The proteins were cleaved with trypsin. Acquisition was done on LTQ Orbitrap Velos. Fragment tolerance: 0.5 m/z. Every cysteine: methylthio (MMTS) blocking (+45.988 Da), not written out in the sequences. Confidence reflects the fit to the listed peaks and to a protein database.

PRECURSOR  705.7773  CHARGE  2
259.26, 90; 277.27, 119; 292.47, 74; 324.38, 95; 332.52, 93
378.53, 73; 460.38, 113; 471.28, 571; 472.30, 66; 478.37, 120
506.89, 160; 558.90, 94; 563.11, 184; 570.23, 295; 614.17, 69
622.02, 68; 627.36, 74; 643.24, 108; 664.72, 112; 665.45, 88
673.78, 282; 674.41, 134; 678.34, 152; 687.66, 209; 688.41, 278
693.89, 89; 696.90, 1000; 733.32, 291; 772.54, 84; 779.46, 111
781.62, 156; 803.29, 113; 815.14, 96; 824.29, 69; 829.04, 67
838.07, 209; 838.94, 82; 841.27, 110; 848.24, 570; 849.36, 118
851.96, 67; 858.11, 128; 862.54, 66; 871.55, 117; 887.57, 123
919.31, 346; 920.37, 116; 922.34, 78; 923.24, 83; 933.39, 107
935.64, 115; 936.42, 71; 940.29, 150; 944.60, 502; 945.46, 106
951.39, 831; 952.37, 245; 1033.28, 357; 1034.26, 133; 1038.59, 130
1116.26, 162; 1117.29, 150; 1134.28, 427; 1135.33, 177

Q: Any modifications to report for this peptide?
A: Modified: yes (oxidation on M1).

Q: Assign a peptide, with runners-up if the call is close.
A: M(+15.99)ETNADYVFCR
Estimated probability: 99%

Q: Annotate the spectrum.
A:
y3 471.28
y4 570.23
y5 733.32
y6 848.24
y7 919.31
y7^2 460.38
y8 1033.28
y9 1134.28
b5 563.11
b6 678.34
b7 841.27
b8 940.29
b7-NH3 824.29
b8-H2O 922.34
b8-NH3 923.24
precursor-H2O^2 696.90
y3 iso1 472.30
y6 iso1 849.36
y7 iso1 920.37
y8 iso1 1034.26
y9 iso1 1135.33

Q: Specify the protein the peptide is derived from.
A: Uncharacterized protein (BEMITA_LOCUS3107, A0A9P0F0W8), residues 181 to 191.

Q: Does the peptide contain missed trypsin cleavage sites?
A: Zero.

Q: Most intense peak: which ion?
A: Identity of m/z 696.90: precursor-H2O^2 - the whole peptide after loss of water.